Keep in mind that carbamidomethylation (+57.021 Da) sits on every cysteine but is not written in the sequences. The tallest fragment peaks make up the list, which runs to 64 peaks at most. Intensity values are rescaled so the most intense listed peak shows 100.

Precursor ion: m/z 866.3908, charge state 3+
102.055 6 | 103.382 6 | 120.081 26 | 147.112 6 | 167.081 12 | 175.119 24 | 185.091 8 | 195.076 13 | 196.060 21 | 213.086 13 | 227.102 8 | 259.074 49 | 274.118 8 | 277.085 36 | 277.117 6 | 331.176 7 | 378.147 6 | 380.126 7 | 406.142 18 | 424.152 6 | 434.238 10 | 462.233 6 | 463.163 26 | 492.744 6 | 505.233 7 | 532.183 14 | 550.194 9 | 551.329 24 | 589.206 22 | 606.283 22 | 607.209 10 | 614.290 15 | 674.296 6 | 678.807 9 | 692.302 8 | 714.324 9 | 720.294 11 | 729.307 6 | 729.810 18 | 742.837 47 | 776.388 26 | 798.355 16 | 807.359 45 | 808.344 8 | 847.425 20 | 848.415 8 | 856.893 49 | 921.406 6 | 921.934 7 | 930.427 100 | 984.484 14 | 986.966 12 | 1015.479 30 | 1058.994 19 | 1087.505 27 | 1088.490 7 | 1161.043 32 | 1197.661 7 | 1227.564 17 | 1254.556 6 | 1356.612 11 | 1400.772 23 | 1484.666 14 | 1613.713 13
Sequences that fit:
- EM[Oxidation]FGSGIFVEGAEGGEHAGITSQDR: 0.99
Molecular formula: C109H165N31O41S
Mass error: +0.2 ppm
Observed mass: 2596.151 Da
Interpreted peaks:
- y1, 175.12
- y4, 505.23
- y5, 606.28
- y7, 776.39
- y8, 847.43
- y9, 984.48
- y9^2+, 492.74
- y12, 1227.56
- y12^2+, 614.29
- y13, 1356.61
- y13^2+, 678.81
- y14^2+, 714.32
- y15^2+, 742.84
- y16, 1613.71
- y16^2+, 807.36
- y17^2+, 856.89
- y18^2+, 930.43
- y19^2+, 986.97
- y20^2+, 1015.48
- y21^2+, 1058.99
- y22^2+, 1087.51
- y23^2+, 1161.04
- b2, 277.09
- b3, 424.15
- y16-18^2+, 798.36
- b2-64, 213.09
- b2-18, 259.07
- b3-18, 406.14
- b4-18, 463.16
- b5-18, 550.19
- b6-18, 607.21
- b7-18, 720.29
- a1, 102.06
- F immonium, 120.08

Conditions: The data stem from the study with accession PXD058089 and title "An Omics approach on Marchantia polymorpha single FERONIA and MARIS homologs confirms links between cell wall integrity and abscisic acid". The sample derives from Marchantia polymorpha. Sample details: run type: fraction series; material: thallus with rhizoids; pooled conditions: Tak-1, Tak-2, Mpfer-1, Mpmri-1; extract: strong cation exchange fractionation; fraction: SCX fraction 7. Protease used: trypsin. Instrument: Q Exactive Plus (fragmentation by HCD).